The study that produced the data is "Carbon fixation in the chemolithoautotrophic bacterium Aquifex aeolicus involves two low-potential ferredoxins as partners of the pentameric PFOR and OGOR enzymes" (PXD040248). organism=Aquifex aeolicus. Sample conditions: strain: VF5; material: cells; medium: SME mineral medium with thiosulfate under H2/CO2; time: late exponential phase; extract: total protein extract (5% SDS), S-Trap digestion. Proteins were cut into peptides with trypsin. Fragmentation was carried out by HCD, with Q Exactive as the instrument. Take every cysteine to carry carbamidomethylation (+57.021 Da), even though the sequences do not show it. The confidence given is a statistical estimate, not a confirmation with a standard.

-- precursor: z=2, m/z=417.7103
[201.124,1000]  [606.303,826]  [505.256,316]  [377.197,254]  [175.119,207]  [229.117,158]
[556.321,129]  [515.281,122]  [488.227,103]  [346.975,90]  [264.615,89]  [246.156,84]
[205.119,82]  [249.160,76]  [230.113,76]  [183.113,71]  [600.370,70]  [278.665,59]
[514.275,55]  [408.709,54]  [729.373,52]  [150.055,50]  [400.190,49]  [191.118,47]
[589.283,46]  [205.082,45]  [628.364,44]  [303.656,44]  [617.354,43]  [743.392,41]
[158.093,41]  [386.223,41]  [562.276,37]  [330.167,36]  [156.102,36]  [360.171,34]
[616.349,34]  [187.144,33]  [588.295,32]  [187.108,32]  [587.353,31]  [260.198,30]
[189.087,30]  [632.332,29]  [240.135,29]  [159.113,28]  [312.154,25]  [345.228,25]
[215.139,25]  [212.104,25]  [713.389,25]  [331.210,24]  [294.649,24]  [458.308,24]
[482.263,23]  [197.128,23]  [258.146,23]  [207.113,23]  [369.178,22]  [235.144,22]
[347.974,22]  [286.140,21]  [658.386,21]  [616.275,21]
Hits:
1. DLTQMAR: 99%
Theoretical neutral mass: 833.4065 Da
Error: -0.6 ppm
Matched intensity: 65%
Bond coverage: 5 of 6
Protein match: ATP-dependent Clp protease (clpC, O67325)
Position in protein: 162-168
Species: Aquifex aeolicus
Interpreted peaks: 201.124 (a2); 606.303 (y5); 505.256 (y4); 377.197 (y3); 175.119 (y1); 229.117 (b2); 488.227 (y4-NH3); 246.156 (y2); 230.113 (int. TQ); 408.709 (p-H2O++); 589.283 (y5-NH3); 303.656 (y5++); 158.093 (y1-NH3); 330.167 (b3); 360.171 (y3-NH3); 187.144 (int. LT-CO); 588.295 (y5-H2O); 312.154 (b3-H2O); 215.139 (int. LT); 212.104 (int. TQ-H2O); 294.649 (y5-H2O++); 197.128 (int. LT-H2O)